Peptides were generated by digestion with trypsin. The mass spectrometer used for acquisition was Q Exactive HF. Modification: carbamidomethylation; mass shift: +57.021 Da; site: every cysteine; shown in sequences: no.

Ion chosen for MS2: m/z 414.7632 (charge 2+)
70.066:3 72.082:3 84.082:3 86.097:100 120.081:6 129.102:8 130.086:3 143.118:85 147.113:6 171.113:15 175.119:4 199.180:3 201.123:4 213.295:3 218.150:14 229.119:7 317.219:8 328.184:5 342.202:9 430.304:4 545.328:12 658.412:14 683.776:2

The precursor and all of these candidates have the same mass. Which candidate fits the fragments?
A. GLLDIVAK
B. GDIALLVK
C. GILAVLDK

Choice A, GLLDIVAK. Matched b and y ions stand at 7 for A, 1 for B and 4 for C.

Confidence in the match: very high
Peak labels: [(147.113, "y1"), (218.150, "y2"), (317.219, "y3"), (430.304, "y4"), (545.328, "y5"), (658.412, "y6"), (171.113, "b2"), (129.102, "y1-H2O"), (130.086, "y1-NH3"), (201.123, "y2-NH3"), (143.118, "a2"), (229.119, "internal LD"), (342.202, "internal LLD"), (72.082, "immonium V"), (84.082, "immonium K-NH3"), (86.097, "immonium L/I")]